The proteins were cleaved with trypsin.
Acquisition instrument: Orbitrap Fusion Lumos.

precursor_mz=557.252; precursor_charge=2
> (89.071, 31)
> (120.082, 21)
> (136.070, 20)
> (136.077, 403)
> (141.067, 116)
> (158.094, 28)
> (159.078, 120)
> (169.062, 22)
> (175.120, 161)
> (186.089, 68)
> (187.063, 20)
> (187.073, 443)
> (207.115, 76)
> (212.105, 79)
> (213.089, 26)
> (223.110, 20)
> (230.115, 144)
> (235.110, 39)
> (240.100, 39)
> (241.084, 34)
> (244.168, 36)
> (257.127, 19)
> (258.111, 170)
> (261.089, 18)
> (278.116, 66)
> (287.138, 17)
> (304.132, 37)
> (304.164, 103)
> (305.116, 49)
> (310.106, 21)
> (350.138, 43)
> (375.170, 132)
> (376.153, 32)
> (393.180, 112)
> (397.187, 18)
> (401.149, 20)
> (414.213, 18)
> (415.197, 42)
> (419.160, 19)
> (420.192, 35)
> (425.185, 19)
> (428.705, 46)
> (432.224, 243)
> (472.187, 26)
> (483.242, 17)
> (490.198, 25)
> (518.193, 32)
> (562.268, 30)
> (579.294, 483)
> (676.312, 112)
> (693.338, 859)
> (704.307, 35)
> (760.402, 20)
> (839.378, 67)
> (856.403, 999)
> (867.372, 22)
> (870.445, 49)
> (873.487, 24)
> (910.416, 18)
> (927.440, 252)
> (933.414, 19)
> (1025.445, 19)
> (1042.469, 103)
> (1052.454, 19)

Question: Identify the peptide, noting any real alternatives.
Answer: AN[Deamidated]AYNFQER
Match confidence: 0.99

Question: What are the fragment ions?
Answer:
y1 175.120
y2 304.164
y3 432.224
y4 579.294
y5 693.338
y6 856.403
y6++ 428.705
y7 927.440
y8 1042.469
b2 187.073
b3 258.111
y1-NH3 158.094
y2-NH3 287.138
y3-H2O 414.213
y3-NH3 415.197
y4-NH3 562.268
y5-NH3 676.312
y6-NH3 839.378
y6-NH3++ 420.192
y7-NH3 910.416
y8-NH3 1025.445
b2-H2O 169.062
b3-H2O 240.100
b3-NH3 241.084
b5-NH3 518.193
a2 159.078
a3 230.115
internal-AY-CO 207.115
internal-AY 235.110
internal-YN 278.116
internal-N[Deamidated]AY 350.138
internal-YNF 425.185
imm F 120.082
imm Y 136.077

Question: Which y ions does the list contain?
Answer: y1, y2, y3, y4, y5, y6, y7 and y8.

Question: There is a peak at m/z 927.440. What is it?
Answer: m/z 927.440 represents y7, namely the last 7 residues (AYNFQER), charge 1+.

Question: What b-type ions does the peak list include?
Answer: b2 and b3.

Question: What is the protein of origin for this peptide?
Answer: SPOR domain-containing protein (PIOMA14_I_0526, A0A0S3UHU6), residues 120 to 128; it is shared, with other genes numbering 6.